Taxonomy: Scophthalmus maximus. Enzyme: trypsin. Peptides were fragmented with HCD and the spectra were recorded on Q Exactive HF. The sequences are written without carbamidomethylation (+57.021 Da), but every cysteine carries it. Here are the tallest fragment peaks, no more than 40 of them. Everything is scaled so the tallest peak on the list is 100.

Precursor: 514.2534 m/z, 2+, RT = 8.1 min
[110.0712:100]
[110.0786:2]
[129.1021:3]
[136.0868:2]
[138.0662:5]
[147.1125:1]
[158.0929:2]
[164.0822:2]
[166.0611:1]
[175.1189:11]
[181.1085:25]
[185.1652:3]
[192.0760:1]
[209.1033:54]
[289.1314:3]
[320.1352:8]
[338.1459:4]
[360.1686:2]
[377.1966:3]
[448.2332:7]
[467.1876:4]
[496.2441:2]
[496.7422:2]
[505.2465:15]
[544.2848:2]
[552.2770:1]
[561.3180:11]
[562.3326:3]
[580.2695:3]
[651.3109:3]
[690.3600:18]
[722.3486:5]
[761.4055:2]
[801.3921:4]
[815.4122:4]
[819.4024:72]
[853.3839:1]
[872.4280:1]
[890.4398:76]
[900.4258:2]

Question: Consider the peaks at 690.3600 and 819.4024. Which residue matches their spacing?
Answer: Gap: 129.0424 | Match: glutamate (E) | Residue mass: 129.0426

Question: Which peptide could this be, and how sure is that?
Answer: HAEELAAMR, confident, 99%

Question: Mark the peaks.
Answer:
y1: 175.1189
y3: 377.1966
y4: 448.2332
y5: 561.3180
y6: 690.3600
y7: 819.4024
y8: 890.4398
b2: 209.1033
b3: 338.1459
b4: 467.1876
b5: 580.2695
b6: 651.3109
b7: 722.3486
b8: 853.3839
y1-NH3: 158.0929
y2-NH3: 289.1314
y3-NH3: 360.1686
y7-H2O: 801.3921
y8-H2O: 872.4280
b3-H2O: 320.1352
a2: 181.1085
a5: 552.2770
p-H2O^2: 505.2465
Imm-H: 110.0712

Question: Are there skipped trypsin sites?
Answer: No, none.

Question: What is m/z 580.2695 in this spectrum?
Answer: The ion b5 accounts for m/z 580.2695: the first 5 residues (HAEEL), charge 1+.

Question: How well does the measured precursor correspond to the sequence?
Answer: Theory gives m/z 514.2531; the error is then +0.6 ppm.

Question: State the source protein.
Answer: Putative keratin type I cytoskeletal 14-like (SMAX5B_001895, A0A2U9BRX5), residues 573 to 581 (other genes whose proteins hold it: 4).